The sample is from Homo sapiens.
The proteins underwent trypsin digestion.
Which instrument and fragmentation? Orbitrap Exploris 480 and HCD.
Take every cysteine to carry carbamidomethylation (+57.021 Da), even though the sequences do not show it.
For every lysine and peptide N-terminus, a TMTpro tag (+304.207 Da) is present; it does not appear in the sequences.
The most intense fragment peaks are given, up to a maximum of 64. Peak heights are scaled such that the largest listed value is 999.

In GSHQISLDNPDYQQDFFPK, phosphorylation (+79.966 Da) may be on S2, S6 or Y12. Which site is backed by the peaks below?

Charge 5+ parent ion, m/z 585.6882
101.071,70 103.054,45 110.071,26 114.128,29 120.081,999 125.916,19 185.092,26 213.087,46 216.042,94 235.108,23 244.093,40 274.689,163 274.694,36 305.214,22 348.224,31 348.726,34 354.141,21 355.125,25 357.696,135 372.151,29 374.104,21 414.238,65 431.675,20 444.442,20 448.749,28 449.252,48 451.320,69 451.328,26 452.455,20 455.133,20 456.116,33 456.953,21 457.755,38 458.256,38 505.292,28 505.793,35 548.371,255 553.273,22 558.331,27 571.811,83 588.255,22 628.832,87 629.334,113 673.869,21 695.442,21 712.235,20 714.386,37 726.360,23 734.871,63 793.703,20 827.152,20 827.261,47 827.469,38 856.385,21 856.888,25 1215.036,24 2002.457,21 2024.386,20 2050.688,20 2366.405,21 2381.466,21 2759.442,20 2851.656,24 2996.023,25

Supporting ion data: b8 2+ at 571.811, b9 2+ at 628.832 and b11 2+ at 734.871. Fit: Y12, not S6. The assignment to Y12 agrees with b4 2+ at 357.696, b8 2+ at 571.811 and b9 2+ at 628.832, while the assignment to S2 does not. Localized to Y12: GSHQISLDNPDY(+79.97)QQDFFPK.

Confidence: firm, 99%
Labelled peaks:
ion	m/z
y1	451.320
y2	548.371
y2 2+	274.689
y3	695.442
y3 2+	348.224
b4	714.386
b4 2+	357.696
b5	827.469
b5 2+	414.238
b6 2+	457.755
b8 2+	571.811
b9 2+	628.832
b11 2+	734.871
b12 2+	856.385
b6-H2O 2+	448.749
b7-H2O 2+	505.292
b11-NH3 2+	726.360
a3	558.331
PD-CO internal	185.092
PD internal	213.087
QD internal	244.093
QQD internal	372.151
PDY(+79.97) internal	456.116
PDY(+79.97)QQ internal	712.235
PDY(+79.97)QQD internal	827.261
immonium Q	101.071
immonium H	110.071
immonium F	120.081
immonium Y(ph)	216.042
cleaved tag	305.214
b6 2+ isotope	458.256
b7-H2O 2+ isotope	505.793
b9 2+ isotope	629.334
b12 2+ isotope	856.888